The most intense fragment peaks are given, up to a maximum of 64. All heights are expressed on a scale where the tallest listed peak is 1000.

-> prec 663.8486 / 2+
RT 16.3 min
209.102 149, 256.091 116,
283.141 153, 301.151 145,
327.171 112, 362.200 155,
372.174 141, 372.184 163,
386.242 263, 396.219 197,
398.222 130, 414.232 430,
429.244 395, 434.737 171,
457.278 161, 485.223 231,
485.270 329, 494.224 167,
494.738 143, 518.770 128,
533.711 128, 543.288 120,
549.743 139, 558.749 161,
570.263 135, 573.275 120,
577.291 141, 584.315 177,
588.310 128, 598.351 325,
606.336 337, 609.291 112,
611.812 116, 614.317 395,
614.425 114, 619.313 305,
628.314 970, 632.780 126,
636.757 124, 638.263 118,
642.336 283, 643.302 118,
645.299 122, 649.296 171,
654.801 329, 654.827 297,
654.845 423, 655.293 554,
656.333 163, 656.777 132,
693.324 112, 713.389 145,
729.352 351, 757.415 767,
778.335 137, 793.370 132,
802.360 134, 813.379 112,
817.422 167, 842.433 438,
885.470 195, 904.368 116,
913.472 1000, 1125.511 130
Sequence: DKGIAIDANPNAK
Est. probability: 90%
Alternative assignments: nothing close
PTMs: none | Precursor error: -8.5 ppm | Matched intensity: 36% | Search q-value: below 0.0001 | Source protein: Translation initiation factor IF-2 (infB, A0A444VUC0) | Position in protein: 29-41 | Neutral mass: 1325.683 Da | Stretches of unproven order: K2-G3, P10-K13
Peak assignments: 283.141: b3-H2O; 301.151: b3; 396.219: b4-H2O; 414.232: b4; 429.244: y4; 457.278: a5; 485.270: b5; 543.288: y5; 598.351: b6; 606.336: y12^2; 614.317: y6; 654.845: precursor-H2O^2; 713.389: b7; 729.352: y7; 842.433: y8; 913.472: y9

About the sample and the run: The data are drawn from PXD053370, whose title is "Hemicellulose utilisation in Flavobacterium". The biological source of the sample is Flavobacterium sp. F52. Recorded for this sample: strain: DSM2064 (UW101); material: whole cells; medium: minimal A medium with xyloglucan. The proteins were cleaved with trypsin. The mass spectrometer was Orbitrap Fusion.